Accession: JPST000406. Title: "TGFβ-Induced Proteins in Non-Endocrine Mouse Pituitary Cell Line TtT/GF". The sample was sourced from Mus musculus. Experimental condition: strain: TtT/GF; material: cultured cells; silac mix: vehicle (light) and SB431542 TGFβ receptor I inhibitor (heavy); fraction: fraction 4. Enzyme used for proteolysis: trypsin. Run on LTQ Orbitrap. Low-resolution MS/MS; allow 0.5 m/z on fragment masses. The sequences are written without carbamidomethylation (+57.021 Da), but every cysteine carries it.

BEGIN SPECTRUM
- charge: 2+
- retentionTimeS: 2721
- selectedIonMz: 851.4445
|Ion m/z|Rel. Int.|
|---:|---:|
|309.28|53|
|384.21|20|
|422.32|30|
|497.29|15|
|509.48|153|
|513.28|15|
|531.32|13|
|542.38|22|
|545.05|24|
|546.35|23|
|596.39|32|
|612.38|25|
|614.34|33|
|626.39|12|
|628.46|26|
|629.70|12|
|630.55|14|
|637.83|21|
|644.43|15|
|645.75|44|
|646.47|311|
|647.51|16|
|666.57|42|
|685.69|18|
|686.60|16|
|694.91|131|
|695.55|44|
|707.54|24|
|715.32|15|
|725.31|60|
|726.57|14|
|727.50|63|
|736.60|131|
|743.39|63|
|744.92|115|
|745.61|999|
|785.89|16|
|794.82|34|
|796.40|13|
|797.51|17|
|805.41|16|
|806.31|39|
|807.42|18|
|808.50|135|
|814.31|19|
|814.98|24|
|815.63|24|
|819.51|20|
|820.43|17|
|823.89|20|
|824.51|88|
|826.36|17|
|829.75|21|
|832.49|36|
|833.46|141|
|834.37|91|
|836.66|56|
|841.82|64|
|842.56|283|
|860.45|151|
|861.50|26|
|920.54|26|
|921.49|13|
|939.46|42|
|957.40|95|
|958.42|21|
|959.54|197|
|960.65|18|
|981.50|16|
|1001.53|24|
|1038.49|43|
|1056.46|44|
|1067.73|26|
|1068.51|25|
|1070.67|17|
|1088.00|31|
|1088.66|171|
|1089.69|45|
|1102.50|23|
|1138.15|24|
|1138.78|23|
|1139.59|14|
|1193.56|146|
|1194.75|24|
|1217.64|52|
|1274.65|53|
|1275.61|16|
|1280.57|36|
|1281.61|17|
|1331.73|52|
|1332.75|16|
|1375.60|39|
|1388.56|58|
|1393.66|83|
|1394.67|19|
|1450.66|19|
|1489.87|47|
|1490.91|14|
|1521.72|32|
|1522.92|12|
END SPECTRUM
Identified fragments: y3 (309.28), y4 (422.32), y5 (509.48), y6 (646.47), y8 (860.45), y9 (959.54), y10 (1088.66), y10++ (545.05), y11 (1217.64), y12 (1274.65), y12++ (637.83), y13 (1331.73), y13++ (666.57), y14 (1388.56), y14++ (694.91), y15 (1489.87), b7 (614.34), b8 (743.39), b10 (957.40), b11 (1056.46), b12 (1193.56), b13 (1280.57), b14 (1393.66), b16 (1521.72), y6-H2O (628.46), y7-H2O (727.50), y15-H2O++ (736.60), b7-H2O (596.39), b8-H2O (725.31), b9-H2O (824.51), b10-H2O (939.46), b11-H2O (1038.49), b14-H2O (1375.60), y7 or y15++ (745.61), y6 M+1 (647.51), y8 M+1 (861.50), b10 M+1 (958.42), y9 M+1 (960.65), y10 M+1 (1089.69), b12 M+1 (1194.75), y12 M+1 (1275.61), b13 M+1 (1281.61), y13 M+1 (1332.75), b14 M+1 (1394.67), y15 M+1 (1490.91), b16 M+1 (1522.92)
What it could be: {"LVTGGGEEVDVHSLGAR[Label:13C(6)]": "near certain, 99%"}
Formula: C65[13C]6H118N22O26
Monoisotopic mass: 1700.8789 Da
Mass error: -2.6 ppm
Bonds covered: 14 of 16
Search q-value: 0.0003
Order taken from the database: L1-V2, G15-A16